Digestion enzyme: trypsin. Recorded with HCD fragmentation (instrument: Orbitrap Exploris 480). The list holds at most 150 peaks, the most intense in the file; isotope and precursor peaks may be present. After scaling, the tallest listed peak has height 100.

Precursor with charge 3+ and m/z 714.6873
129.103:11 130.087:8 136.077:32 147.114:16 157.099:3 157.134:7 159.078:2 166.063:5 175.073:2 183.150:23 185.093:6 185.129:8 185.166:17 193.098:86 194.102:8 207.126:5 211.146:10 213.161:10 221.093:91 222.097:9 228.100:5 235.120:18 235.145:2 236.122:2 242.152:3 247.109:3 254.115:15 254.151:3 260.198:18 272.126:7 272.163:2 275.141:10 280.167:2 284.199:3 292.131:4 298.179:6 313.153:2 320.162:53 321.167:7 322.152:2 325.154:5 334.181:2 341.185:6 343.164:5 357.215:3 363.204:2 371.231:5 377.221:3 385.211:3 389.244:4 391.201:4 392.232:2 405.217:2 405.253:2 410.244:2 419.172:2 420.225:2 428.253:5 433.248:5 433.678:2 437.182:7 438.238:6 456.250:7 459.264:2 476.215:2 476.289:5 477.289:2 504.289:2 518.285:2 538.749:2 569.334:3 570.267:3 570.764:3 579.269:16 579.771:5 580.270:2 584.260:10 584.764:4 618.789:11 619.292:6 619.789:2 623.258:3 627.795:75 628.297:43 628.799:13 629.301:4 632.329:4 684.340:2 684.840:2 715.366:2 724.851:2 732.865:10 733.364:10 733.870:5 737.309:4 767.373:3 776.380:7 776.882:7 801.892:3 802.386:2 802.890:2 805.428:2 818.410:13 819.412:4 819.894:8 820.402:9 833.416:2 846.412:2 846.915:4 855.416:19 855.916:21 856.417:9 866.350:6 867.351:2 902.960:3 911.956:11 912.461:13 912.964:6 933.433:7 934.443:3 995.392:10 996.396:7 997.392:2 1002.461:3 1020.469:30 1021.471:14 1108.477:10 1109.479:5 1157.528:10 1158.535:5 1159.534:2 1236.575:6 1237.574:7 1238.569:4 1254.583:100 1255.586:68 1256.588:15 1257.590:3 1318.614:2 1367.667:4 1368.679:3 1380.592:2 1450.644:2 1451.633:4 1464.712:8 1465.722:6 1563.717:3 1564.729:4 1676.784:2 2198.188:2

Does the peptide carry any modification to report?
Negative.

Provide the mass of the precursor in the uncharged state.
2141.040 Da, the result of (m/z minus 1.00728) times 3.

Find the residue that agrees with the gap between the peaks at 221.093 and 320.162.
Between the peaks lies a gap of 99.069, matching valine (V), for which the residue mass is 99.068.

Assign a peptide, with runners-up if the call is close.
GYVLASSPIPHSDWNEELK (0.99)

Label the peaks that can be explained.
147.114 [y1 +K]; 260.198 [y2 +L]; 389.244 [y3 +E]; 518.285 [y4 +E]; 632.329 [y5 +N]; 818.410 [y6 +W]; 933.433 [y7 +D]; 1020.469 [y8 +S]; 1157.528 [y9 +H]; 579.269 [y9^2]; 1254.583 [y10 +P]; 627.795 [y10^2]; 1367.667 [y11 +I]; 684.340 [y11^2]; 1464.712 [y12 +P]; 732.865 [y12^2]; 776.380 [y13^2 +S]; 819.894 [y14^2 +S]; 855.416 [y15^2 +A]; 911.956 [y16^2 +L]; 221.093 [b2 +GY]; 320.162 [b3 +V]; 433.248 [b4 +L]; 504.289 [b5 +A]; 129.103 [y1-H2O]; 130.087 [y1-NH3]; 371.231 [y3-H2O]; 1002.461 [y8-H2O]; 570.267 [y9-H2O^2]; 1236.575 [y10-H2O]; 618.789 [y10-H2O^2]; 767.373 [y13-H2O^2]; 846.412 [y15-H2O^2]; 902.960 [y16-H2O^2]; 193.098 [a2]; 405.253 [a4]; 476.289 [a5]; 157.099 [internal SP-CO]; 157.134 [internal LA-CO]; 159.078 [internal AS]; 175.073 [internal SS]; 183.150 [internal PI-CO]; 185.093 [internal SP]; 185.129 [internal LA]; 185.166 [internal VL-CO]; 207.126 [internal PH-CO]; 211.146 [internal PI]; 213.161 [internal VL]; 235.120 [internal PH]; 254.115 [internal SSP-H2O]; 254.151 [internal LAS-H2O]; 272.126 [internal SSP]; 272.163 [internal LAS]; 280.167 [internal SPI-H2O]; 284.199 [internal VLA]; 298.179 [internal SPI]; 322.152 [internal PHS]; 343.164 [internal ASSP]; 385.211 [internal SSPI]; 437.182 [internal PHSD]; 623.258 [internal PHSDW]; 737.309 [internal PHSDWN]; 136.077 [imm(Y)]; 194.102 [a2 iso1]; 222.097 [b2 iso1]; 236.122 [internal PH iso1]; 321.167 [b3 iso1]; 477.289 [a5 iso1]; 570.764 [y9-H2O^2 iso1]; 579.771 [y9^2 iso1]; 580.270 [y9^2 iso2]; 619.292 [y10-H2O^2 iso1]; 619.789 [y10-H2O^2 iso2]; 628.297 [y10^2 iso1]; 628.799 [y10^2 iso2]; 629.301 [y10^2 iso3]; 684.840 [y11^2 iso1]; 733.364 [y12^2 iso1]; 733.870 [y12^2 iso2]; 776.882 [y13^2 iso1]; 819.412 [y6 iso1]; 820.402 [y14^2 iso1]; 846.915 [y15-H2O^2 iso1]; 855.916 [y15^2 iso1]; 856.417 [y15^2 iso2]; 912.461 [y16^2 iso1]; 912.964 [y16^2 iso2]; 934.443 [y7 iso1]; 1021.471 [y8 iso1]; 1158.535 [y9 iso1]; 1159.534 [y9 iso2]; 1237.574 [y10-H2O iso1]; 1238.569 [y10-H2O iso2]; 1255.586 [y10 iso1]; 1256.588 [y10 iso2]; 1257.590 [y10 iso3]; 1368.679 [y11 iso1]; 1465.722 [y12 iso1]

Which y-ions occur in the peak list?
y1, y2, y3, y4, y5, y6, y7, y8, y9, y10, y11, y12, y13, y14, y15 and y16.

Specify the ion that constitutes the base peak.
m/z 1254.583 represents y10, namely the last 10 residues (PHSDWNEELK), charge 1+.

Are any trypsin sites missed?
No, none.

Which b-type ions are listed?
b2, b3, b4 and b5.